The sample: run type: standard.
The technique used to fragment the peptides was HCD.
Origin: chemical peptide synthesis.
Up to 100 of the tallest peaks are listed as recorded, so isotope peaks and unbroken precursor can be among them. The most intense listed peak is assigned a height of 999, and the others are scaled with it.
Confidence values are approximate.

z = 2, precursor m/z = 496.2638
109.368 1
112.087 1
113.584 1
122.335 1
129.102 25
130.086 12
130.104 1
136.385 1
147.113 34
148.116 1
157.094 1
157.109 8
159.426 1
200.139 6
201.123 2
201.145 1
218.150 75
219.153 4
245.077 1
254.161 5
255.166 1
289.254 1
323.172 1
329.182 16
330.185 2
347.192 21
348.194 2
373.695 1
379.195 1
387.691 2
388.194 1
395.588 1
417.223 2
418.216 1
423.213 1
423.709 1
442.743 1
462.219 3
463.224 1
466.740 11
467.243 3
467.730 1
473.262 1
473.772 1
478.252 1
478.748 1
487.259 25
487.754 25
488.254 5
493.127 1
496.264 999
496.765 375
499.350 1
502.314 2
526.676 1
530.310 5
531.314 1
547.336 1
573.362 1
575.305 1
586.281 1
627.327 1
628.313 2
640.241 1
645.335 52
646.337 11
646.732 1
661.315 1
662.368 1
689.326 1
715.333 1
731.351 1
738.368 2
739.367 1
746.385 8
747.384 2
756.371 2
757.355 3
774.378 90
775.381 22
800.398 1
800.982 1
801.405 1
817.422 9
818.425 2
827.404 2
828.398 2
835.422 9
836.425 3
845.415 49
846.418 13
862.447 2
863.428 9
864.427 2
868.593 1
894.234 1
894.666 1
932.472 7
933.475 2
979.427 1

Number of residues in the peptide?
It has 8 residues.

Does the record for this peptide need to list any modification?
No reportable modification.

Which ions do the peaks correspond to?
y1 +K 147.113, y2 +A 218.150, y3 +E 347.192, y4 +D 462.219, y5 +I 575.305, y6 +Y 738.368, y7 +P 835.422, y7++ 418.216, b2 +RP 254.161, b3 +Y 417.223, b4 +I 530.310, b5 +D 645.335, b5++ 323.172, b6 +E 774.378, b6++ 387.691, b7 +A 845.415, b7++ 423.213, y1-H2O 129.102, y1-NH3 130.086, y2-H2O 200.139, y2-NH3 201.123, y3-H2O 329.182, b5-H2O 627.327, b5-NH3 628.313, b6-H2O 756.371, b6-NH3 757.355, b7-H2O 827.404, a4 502.314, a6 746.385, a7 817.422, prec-H2O++ 487.259, prec-NH3++ 487.754, prec++ 496.264, internal-DE 245.077, imm R-NH3 112.087, y1-H2O isotope 130.104, y1 isotope 148.116, y2-H2O isotope 201.145, y2 isotope 219.153, b2 isotope 255.166, y3-H2O isotope 330.185, y3 isotope 348.194, b6++ isotope 388.194, y4 isotope 463.224, prec-NH3++ isotope 488.254, prec++ isotope 496.765, b4 isotope 531.314, b5 isotope 646.337, y6 isotope 739.367, a6 isotope 747.384, b6 isotope 775.381, a7 isotope 818.425, y7 isotope 836.425, b7 isotope 846.418

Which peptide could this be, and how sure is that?
RPYIDEAK
Estimated confidence: 0.99
Could also be: none found

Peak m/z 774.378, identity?
Identity of m/z 774.378: b6 - the first 6 residues (RPYIDE), charge 1+.

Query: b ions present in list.
b2, b3, b4, b5, b6 and b7.

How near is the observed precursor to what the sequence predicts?
With a calculated m/z of 496.2640, the error comes to -0.4 ppm.